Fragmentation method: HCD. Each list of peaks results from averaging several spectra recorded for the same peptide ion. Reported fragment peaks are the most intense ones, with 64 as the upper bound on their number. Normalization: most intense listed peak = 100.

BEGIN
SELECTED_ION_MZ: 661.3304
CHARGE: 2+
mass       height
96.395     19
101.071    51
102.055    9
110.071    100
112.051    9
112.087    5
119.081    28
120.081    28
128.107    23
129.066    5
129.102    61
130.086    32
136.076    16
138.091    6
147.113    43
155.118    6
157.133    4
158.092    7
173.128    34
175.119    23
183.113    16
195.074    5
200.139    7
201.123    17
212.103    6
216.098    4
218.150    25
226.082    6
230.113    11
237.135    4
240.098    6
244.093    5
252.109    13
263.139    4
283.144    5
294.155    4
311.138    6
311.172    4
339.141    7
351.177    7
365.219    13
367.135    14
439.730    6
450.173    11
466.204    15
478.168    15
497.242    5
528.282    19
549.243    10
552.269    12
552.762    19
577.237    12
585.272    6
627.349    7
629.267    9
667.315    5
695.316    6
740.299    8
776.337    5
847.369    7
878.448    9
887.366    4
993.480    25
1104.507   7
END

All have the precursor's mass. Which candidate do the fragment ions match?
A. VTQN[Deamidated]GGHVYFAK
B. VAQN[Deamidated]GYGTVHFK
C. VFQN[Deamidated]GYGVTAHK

Answer: A (VTQN[Deamidated]GGHVYFAK).

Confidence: firm, 99%
Annotated peaks: 101.071: imm Q | 110.071: imm H | 120.081: imm F | 129.102: y(1)-H2O | 130.086: y(1)-NH3 | 136.076: imm Y | 147.113: y(1) | 173.128: a(2) | 183.113: b(2)-H2O | 200.139: y(2)-H2O | 201.123: b(2) | 212.103: int(TQ-H2O) | 216.098: int(QN[Deamidated]-CO) | 218.150: y(2) | 230.113: int(TQ) | 237.135: int(HV) | 244.093: int(QN[Deamidated]) | 252.109: int(GGH) | 263.139: int(VY) | 283.144: int(YF-CO) | 294.155: int(GHV) | 311.138: int(YF) | 311.172: b(3)-H2O | 351.177: int(GGHV) | 365.219: y(3) | 367.135: int(N[Deamidated]GGH) | 439.730: y(8)++ | 497.242: y(9)++ | 528.282: y(4) | 552.762: b(10)++ | 627.349: y(5) | 667.315: a(7) | 695.316: b(7) | 878.448: y(8) | 993.480: y(9) | 1104.507: b(10)